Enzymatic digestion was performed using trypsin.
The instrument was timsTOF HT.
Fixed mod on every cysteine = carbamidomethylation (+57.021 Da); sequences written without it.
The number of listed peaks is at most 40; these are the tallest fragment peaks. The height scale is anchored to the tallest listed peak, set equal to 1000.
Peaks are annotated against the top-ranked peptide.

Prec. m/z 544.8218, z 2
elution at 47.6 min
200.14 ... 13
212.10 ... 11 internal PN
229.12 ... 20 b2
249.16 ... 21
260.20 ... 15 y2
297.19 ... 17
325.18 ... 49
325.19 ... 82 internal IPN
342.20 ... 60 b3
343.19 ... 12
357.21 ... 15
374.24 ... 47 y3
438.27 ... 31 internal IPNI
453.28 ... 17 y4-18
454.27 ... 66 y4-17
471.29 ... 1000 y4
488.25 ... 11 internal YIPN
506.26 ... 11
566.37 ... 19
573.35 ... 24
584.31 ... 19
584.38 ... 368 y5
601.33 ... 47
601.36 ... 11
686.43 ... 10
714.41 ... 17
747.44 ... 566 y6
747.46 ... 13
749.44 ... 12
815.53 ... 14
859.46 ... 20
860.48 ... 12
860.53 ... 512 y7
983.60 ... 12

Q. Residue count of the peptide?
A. 9 residues in total.

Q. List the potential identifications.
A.
* N(+0.98)ILYIPNIK (confidence 90%)

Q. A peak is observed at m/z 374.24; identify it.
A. m/z 374.24 is assigned as y3, that is, the last 3 residues (NIK), charge 1+.

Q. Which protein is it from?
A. 1-phosphatidylinositol phosphodiesterase (D1632_04085, A0A3M7LGE2), residues 279 to 287; the same sequence is also encoded elsewhere (other genes: 1).

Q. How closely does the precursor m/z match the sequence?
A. m/z (calc) = 544.8211; error = +1.2 ppm.